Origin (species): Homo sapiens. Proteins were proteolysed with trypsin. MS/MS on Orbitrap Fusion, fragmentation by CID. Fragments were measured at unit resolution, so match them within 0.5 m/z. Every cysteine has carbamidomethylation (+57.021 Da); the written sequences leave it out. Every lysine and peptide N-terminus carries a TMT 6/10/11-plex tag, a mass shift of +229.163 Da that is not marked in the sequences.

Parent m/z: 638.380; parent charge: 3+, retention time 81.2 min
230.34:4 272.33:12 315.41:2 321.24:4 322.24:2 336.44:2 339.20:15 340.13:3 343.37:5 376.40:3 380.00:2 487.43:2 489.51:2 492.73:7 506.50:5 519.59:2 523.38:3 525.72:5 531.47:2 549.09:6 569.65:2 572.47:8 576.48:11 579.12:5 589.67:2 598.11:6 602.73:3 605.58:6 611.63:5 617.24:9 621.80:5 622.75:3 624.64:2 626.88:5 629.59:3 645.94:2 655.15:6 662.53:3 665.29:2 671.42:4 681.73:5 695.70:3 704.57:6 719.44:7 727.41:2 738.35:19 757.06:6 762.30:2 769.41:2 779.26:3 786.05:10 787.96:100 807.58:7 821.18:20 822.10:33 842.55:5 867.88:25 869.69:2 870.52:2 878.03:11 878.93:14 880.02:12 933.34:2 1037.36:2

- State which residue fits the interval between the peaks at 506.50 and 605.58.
  Peak-to-peak difference 99.08; matches valine (V), residue mass 99.07.

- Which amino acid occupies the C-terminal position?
  R, arginine.

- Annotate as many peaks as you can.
  272.33 (y2 +PR); 598.11 (y8(2+)); 655.15 (y10(2+) +GG); 704.57 (y11(2+) +V); 786.05 (y12(2+) +Y); 343.37 (b1 +L); 506.50 (b2 +Y); 605.58 (b3 +V); 662.53 (b4 +G); 719.44 (b5 +G); 757.06 (b10(2+))

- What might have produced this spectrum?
  * LYVGGPPLEKEPR, very high